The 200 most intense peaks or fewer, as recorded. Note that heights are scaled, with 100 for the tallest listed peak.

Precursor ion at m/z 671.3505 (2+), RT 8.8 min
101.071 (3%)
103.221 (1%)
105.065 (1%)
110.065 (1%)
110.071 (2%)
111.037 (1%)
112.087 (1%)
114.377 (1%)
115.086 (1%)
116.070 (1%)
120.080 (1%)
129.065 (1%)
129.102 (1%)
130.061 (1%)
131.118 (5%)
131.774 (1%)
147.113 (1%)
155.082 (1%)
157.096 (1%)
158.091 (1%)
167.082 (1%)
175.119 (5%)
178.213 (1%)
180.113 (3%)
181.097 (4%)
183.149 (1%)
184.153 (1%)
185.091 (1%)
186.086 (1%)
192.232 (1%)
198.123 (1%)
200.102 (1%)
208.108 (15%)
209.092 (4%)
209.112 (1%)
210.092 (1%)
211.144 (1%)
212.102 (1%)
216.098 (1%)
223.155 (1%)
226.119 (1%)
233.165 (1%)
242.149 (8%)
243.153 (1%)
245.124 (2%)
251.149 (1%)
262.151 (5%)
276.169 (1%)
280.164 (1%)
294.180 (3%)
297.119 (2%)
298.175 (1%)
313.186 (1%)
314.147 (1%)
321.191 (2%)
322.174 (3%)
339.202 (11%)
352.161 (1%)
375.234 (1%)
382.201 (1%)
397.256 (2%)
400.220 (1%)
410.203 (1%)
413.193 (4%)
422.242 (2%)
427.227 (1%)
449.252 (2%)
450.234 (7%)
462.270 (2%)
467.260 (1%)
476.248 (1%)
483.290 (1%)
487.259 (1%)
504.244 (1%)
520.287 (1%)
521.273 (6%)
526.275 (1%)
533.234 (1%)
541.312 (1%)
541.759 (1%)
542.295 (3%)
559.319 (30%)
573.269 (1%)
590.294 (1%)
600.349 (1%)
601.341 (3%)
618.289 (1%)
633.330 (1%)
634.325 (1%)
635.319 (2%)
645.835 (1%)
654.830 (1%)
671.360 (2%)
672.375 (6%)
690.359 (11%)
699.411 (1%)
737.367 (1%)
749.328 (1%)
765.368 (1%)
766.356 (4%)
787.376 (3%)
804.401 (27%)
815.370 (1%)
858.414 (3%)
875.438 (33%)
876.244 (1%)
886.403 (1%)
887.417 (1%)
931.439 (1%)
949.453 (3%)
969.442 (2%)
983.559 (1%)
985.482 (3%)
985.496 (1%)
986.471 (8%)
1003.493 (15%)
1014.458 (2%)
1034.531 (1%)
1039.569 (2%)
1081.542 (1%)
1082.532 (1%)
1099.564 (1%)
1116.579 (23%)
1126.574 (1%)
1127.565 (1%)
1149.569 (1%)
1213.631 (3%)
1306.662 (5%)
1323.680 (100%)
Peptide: QPLQANMPSISR
P(correct): 0.99
Modifications: none; Monoisotopic mass: 1340.6871 Da; Precursor mass error: -0.5 ppm; Matched intensity: 59%; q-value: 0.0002
Annotation:
- 175.12: y1
- 262.15: y2
- 375.23: y3
- 462.27: y4
- 559.32: y5
- 690.36: y6
- 804.40: y7
- 875.44: y8
- 1003.49: y9
- 1116.58: y10
- 1213.63: y11
- 226.12: b2
- 339.20: b3
- 467.26: b4
- 158.09: y1-NH3
- 245.12: y2-NH3
- 541.31: y5-H2O
- 542.30: y5-NH3
- 787.38: y7-NH3
- 858.41: y8-NH3
- 985.48: y9-H2O
- 986.47: y9-NH3
- 208.11: b2-H2O
- 209.09: b2-NH3
- 321.19: b3-H2O
- 322.17: b3-NH3
- 449.25: b4-H2O
- 450.23: b4-NH3
- 520.29: b5-H2O
- 521.27: b5-NH3
- 634.33: b6-H2O
- 635.32: b6-NH3
- 765.37: b7-H2O
- 766.36: b7-NH3
- 949.45: b9-H2O
- 1149.57: b11-H2O
- 101.07: a1
- 198.12: a2
- 157.10: int. PS-CO
- 167.08: int. PS-H2O
- 183.15: int. PL-CO
- 185.09: int. PS
- 186.09: int. AN
- 200.10: int. QA
- 211.14: int. PL
- 242.15: int. LQ
- 280.16: int. PSI-H2O
- 298.18: int. PSI
- 313.19: int. LQA
- 314.15: int. QAN
- 427.23: int. LQAN
- 112.09: R-NH3 immonium
- 184.15: int. PL-CO isotope
- 209.11: b2-H2O isotope
- 243.15: int. LQ isotope

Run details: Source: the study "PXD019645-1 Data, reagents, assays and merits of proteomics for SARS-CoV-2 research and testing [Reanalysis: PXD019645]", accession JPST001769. Digestion enzyme: trypsin. Instrument used: Orbitrap Fusion Lumos.